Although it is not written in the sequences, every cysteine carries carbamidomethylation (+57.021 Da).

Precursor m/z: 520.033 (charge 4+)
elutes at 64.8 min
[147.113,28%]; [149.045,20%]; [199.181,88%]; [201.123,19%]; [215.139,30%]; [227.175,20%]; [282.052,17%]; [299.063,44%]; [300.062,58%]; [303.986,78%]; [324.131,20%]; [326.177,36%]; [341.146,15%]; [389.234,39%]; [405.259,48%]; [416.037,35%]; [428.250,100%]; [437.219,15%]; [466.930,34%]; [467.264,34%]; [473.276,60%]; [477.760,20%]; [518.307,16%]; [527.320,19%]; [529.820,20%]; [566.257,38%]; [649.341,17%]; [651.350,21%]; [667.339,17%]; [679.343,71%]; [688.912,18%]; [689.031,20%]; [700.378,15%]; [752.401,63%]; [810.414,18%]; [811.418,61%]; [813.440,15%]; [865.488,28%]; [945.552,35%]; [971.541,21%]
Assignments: 147.113: y_1; 428.250: y_4; 527.320: y_5; 389.234: y_7(2+); 945.552: y_9; 473.276: y_9(2+); 529.820: y_10(2+); 466.930: y_13(3+); 437.219: b_4; 566.257: b_5; 679.343: b_6; 215.139: a_2; 651.350: a_6; 324.131: int(EGH); 341.146: int(PNE); 518.307: int(PAHLV); 467.264: y_13(3+) isotope
Sequences that fit:
#1 LEGHELPNELPAHLVPPSK (very strong)
Modified residues: none | Calculated mass: 2076.1004 Da | Backbone bonds with an ion: 9 of 18 | Organism: Bos taurus | Measured neutral mass: 2076.103 Da

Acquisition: The sample under study is from Bos taurus. The sample: material: hypothalamic arcuate nucleus. Enzyme used for proteolysis: trypsin. Run on Q Exactive HF, fragmented with HCD.